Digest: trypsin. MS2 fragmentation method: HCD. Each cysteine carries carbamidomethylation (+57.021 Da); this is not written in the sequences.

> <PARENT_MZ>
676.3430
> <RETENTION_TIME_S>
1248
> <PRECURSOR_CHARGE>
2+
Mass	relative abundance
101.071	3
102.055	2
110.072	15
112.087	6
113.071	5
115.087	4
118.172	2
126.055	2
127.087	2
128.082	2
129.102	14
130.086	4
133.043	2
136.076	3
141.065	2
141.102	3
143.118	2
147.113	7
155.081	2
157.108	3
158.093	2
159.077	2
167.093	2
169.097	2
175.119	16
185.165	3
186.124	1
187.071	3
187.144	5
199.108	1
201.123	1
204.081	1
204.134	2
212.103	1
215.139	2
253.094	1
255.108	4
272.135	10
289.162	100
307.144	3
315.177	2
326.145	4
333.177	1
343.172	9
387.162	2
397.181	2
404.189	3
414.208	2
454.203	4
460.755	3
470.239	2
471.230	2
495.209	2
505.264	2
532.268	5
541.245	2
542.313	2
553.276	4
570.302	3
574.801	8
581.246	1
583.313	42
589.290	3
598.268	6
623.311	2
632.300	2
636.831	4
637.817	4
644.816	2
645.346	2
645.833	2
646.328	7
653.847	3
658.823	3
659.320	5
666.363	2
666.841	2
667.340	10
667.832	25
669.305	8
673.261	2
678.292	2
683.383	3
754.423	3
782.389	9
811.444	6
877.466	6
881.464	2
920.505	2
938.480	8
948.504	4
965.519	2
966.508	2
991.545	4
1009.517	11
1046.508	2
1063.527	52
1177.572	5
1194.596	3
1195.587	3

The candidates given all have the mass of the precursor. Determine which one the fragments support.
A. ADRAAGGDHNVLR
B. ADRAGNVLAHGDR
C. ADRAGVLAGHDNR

Result: C, ADRAGVLAGHDNR. The b and y ions that match come to 10 for A, 12 for B and 25 for C.

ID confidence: 99%
Ions assigned: 110.072: immonium H, 112.087: immonium R-NH3, 157.108: y(1)-H2O, 158.093: y(1)-NH3, 159.077: a(2), 175.119: y(1), 187.071: b(2), 253.094: internal HD, 272.135: y(2)-NH3, 289.162: y(2), 315.177: a(3), 326.145: b(3)-NH3, 343.172: b(3), 387.162: y(3)-NH3, 397.181: b(4)-NH3, 404.189: y(3), 414.208: b(4), 454.203: b(5)-NH3, 471.230: b(5), 505.264: y(10) 2+, 532.268: b(11) 2+, 541.245: y(4), 553.276: b(6)-NH3, 570.302: b(6), 574.801: y(11)-NH3 2+, 581.246: y(5)-NH3, 583.313: y(11) 2+, 589.290: b(12) 2+, 598.268: y(5), 666.363: b(7)-NH3, 667.340: precursor-H2O 2+, 667.832: precursor-NH3 2+, 669.305: y(6), 683.383: b(7), 754.423: b(8), 782.389: y(7), 811.444: b(9), 881.464: y(8), 920.505: a(10), 938.480: y(9), 948.504: b(10), 1009.517: y(10), 1046.508: b(11)-NH3, 1063.527: b(11), 1177.572: b(12)